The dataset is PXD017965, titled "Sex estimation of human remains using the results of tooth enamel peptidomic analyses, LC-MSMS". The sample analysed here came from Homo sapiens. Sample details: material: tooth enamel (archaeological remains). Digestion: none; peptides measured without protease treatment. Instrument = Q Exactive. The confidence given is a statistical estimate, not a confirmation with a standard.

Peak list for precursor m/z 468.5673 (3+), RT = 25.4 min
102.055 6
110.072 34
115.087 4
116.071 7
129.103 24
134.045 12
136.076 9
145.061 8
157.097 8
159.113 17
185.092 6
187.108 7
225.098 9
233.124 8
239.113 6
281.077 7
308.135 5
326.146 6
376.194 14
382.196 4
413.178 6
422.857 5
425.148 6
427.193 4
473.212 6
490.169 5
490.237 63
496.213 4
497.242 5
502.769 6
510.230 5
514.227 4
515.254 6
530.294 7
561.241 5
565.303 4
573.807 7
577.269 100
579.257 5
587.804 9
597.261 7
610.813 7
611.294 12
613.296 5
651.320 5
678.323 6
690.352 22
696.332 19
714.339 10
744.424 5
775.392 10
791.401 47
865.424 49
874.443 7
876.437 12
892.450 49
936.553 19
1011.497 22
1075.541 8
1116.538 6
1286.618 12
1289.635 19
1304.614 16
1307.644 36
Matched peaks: 110.072: imm. H, 145.061: int. SG, 159.113: a_2, 187.108: b_2, 225.098: int. SH, 239.113: int. HT, 308.135: int. TSH-H2O, 326.146: int. TSH, 376.194: y_4, 413.178: int. STSH, 427.193: int. TSHT, 473.212: y_6-NH3, 490.237: y_6, 515.254: y_11^2+, 577.269: y_7, 613.296: b_6, 690.352: y_8, 696.332: b_7-H2O, 714.339: b_7, 791.401: y_9, 874.443: y_10-H2O, 892.450: y_10, 1011.497: y_11-H2O, 1116.538: y_12, 1286.618: y_14-H2O, 1304.614: y_14
Candidates, best first:
1. VSTSHTTISGGGSRG (secure, 99%)
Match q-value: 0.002; Protein: Keratin, type II cytoskeletal 1 (KRT1, P04264); Residues: 505-519; Stretches of unproven order: G12-G15